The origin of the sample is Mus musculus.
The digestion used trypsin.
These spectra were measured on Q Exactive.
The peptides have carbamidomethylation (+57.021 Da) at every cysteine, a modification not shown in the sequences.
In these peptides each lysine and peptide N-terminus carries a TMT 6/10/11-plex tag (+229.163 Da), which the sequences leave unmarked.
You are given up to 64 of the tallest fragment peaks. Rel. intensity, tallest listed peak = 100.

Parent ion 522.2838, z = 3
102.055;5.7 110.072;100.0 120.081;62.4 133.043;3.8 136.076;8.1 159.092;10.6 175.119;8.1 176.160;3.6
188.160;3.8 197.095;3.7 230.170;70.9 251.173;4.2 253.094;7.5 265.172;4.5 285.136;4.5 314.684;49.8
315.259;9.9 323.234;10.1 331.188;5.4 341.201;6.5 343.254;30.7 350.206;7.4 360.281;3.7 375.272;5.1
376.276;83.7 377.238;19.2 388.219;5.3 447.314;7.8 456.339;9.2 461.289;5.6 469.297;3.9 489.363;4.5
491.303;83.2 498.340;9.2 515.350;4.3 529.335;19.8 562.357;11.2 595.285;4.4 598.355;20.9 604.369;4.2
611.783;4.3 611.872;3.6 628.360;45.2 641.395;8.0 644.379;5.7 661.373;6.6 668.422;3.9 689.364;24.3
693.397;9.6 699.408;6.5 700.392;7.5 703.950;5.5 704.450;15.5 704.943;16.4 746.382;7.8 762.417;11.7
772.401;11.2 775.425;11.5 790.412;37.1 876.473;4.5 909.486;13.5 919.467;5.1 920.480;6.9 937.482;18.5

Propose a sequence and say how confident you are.
LWCTFHDK
ID confidence: confident, 99%

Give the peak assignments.
- y1, 376.276
- y2, 491.303
- y3, 628.360
- y3++, 314.684
- y4, 775.425
- y4++, 388.219
- y5, 876.473
- b1, 343.254
- b2, 529.335
- b3, 689.364
- b4, 790.412
- b5, 937.482
- b7++, 595.285
- b4-H2O, 772.401
- b5-H2O, 919.467
- a1, 315.259
- a3, 661.373
- a4, 762.417
- a5, 909.486
- int(HD), 253.094
- int(FH), 285.136
- immonium H, 110.072
- immonium F, 120.081
- immonium C(cam), 133.043
- immonium W, 159.092
- intact tag, 230.170

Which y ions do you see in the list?
y1, y2, y3, y4 and y5.

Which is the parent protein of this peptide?
Aldo-keto reductase family 1 member B1 (Akr1b1, P45376), residues 79 to 86.